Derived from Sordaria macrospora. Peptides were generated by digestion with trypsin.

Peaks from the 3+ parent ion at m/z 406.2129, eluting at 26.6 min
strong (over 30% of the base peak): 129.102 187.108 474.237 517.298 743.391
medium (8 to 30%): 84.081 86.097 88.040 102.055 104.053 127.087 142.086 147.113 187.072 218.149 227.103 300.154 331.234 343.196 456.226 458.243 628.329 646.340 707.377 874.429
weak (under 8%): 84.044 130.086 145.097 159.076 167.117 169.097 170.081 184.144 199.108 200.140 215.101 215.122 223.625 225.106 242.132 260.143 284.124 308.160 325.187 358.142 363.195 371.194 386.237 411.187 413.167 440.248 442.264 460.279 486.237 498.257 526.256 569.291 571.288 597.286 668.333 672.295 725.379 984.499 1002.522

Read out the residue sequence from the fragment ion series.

Converting the precursor at m/z 406.2129 (3+) to neutral mass gives 1215.617 Da.

Stepping through the y ions from the C-terminus, beginning from water plus a proton (19.018):
y1 147.113: +128.095 = K
y2 218.149: +71.036 = A
y3 331.234: +113.085 = L/I
y4 460.279: +129.045 = E
y5 517.298: +57.019 = G
y6 646.340: +129.042 = E
y7 743.391: +97.051 = P
y8 874.429: +131.038 = M
y9 1002.522: +128.093 = K
From the last y ion up to MH+: 214.10 = tentatively D + V, order unknown

b series, read from the N-terminus, starting from a proton (1.007):
b2 215.101: +214.094 = tentatively D + V, order unknown
b3 343.196: +128.095 = K
b4 474.237: +131.041 = M
b5 571.288: +97.051 = P

That gives [214.094 Da]KMPEGELAK; these steps do not settle the rest. I and L are not distinguished.

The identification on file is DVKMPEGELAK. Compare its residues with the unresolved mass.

DV weighs 214.095, for the gap of 214.094.
Calculated mass 1215.617 Da; observed 1215.617 Da.

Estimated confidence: 99%
Fragment ions:
y1 +K 147.113
y2 +A 218.149
y3 +L 331.234
y4 +E 460.279
y5 +G 517.298
y6 +E 646.340
y7 +P 743.391
y8 +M 874.429
y9 +K 1002.522
b2 +DV 215.101
b3 +K 343.196
b4 +M 474.237
b5 +P 571.288
y1-H2O 129.102
y1-NH3 130.086
y2-H2O 200.140
y4-H2O 442.264
y6-H2O 628.329
y7-H2O 725.379
y7-H2O++ 363.195
b3-H2O 325.187
b4-H2O 456.226
a1 88.040
a2 187.108
EG-CO internal 159.076
EG internal 187.072
PE-CO internal 199.108
PE internal 227.103
KM internal 260.143
PEG internal 284.124
GEL internal 300.154
MPE internal 358.142
GELA internal 371.194
PEGE internal 413.167
KMPE internal 486.237
PEGELA internal 597.286
imm(E-H2O) 84.044
imm(K-NH3) 84.081
imm(L/I) 86.097
imm(E) 102.055
imm(M) 104.053